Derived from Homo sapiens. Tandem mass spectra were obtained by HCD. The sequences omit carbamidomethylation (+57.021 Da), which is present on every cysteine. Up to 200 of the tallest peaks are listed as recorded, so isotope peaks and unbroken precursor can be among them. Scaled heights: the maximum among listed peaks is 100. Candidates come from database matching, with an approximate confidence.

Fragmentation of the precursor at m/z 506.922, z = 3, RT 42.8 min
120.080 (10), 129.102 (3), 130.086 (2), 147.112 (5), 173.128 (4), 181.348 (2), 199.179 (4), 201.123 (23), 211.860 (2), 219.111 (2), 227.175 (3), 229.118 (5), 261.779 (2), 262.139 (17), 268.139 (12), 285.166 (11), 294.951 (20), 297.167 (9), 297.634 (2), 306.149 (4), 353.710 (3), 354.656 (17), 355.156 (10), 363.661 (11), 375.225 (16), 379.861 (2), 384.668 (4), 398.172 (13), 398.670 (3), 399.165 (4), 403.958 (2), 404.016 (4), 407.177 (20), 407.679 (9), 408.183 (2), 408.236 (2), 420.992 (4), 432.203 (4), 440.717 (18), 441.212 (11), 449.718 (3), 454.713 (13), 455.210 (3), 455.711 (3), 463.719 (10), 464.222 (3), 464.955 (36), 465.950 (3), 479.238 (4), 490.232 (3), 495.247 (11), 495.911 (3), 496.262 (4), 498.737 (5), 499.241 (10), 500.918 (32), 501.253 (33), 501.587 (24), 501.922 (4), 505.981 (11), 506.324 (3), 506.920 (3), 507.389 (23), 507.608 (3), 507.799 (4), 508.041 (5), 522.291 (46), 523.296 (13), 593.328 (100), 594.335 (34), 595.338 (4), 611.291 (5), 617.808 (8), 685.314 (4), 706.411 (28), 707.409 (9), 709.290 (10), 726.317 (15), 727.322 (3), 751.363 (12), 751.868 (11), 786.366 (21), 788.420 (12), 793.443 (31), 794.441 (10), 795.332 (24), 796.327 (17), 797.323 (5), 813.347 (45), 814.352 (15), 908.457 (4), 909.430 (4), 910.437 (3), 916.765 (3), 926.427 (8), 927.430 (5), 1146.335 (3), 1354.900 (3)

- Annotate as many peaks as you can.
  imm F 120.080; y1-18 129.102; y1-17 130.086; y1 147.112; internal-SL-28 173.128; internal-SL 201.123; internal-AF 219.111; internal-LD 229.118; y2 262.139; b2-17 268.139; b2 285.166; y5(2+) 297.167; b5-17(2+) 297.634; b5(2+) 306.149; y6(2+) 353.710; b6-18(2+) 354.656; b6-18(2+)+i 355.156; b6(2+) 363.661; y3 375.225; b7-18(2+) 398.172; b7-18(2+)+i 398.670; b7(2+) 407.177; b7(2+)+i 407.679; b7(2+)+2i 408.183; b8-18(2+) 454.713; b8-18(2+)+i 455.210; b8-18(2+)+2i 455.711; b8(2+) 463.719; b8(2+)+i 464.222; b4-17 479.238; b9-18(2+) 490.232; b4 496.262; b9(2+) 499.241; parent-18(3+) 500.918; parent-18(3+)+i 501.253; parent-18(3+)+2i 501.587; parent-18(3+)+3i 501.922; parent(3+) 506.920; y4 522.291; y4+i 523.296; y5 593.328; y5+i 594.335; y5+2i 595.338; b5 611.291; y6 706.411; y6+i 707.409; b6-17 709.290; b6 726.317; b6+i 727.322; y7 793.443; y7+i 794.441; b7-18 795.332; b7 813.347; b7+i 814.352; b8 926.427; b8+i 927.430

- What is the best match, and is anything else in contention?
  QRPNDDSLAFLDK (very strong, 99%)

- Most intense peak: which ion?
  What appears at m/z 593.328 is y5, namely the last 5 residues (AFLDK), charge 1+.

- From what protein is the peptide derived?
  IQ motif and ubiquitin-like domain-containing protein (IQUB, Q8NA54), residues 102 to 114.

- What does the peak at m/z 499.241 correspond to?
  m/z 499.241 is due to b9(2+), that is, the first 9 residues (QRPNDDSLA), charge 2+.